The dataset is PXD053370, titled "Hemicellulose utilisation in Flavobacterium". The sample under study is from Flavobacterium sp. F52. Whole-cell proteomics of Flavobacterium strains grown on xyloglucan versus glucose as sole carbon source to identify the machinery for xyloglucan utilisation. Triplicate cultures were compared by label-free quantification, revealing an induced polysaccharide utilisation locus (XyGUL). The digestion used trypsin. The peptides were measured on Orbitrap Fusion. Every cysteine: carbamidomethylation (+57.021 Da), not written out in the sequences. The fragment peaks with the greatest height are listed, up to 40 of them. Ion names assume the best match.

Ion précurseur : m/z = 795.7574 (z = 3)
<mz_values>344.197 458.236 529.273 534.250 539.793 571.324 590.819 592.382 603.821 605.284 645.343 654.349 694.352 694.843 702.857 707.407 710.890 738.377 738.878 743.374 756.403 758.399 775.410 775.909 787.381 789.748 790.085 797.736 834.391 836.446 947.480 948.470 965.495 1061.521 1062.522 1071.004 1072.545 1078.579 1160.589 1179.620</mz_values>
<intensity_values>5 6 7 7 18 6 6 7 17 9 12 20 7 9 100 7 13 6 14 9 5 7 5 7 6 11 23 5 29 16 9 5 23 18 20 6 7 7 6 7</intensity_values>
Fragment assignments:
- y5, 592.382
- y6 +N[Deamidated], 707.407
- y10, 1179.620
- y18++, 1072.545
- b7, 836.446
- b8 +E, 965.495
- b9 +L, 1078.579
- b9++, 539.793
- b10++ +Q, 603.821
- b11++ +T, 654.349
- b12++ +I, 710.890
- b13++ +E, 775.410
- b8-H2O, 947.480
- b8-NH3, 948.470
- b11-H2O++, 645.343
- precursor-H2O+++, 789.748
- precursor-NH3+++, 790.085
- b13++ M+1, 775.909
Leading candidate: IKEHLQSELQTIEEN[Deamidated]GIFKK
Match probability: 98%
Modifications: deamidation on N15
Molecular formula: C106H173N27O35
Calculated mass: 2384.2587 Da
Precursor mass error: -3.5 ppm
Matched intensity: 42%
Bond coverage: 10 of 19
Order not fixed by the main ion series: I1-K2, E3-S7, G16-K20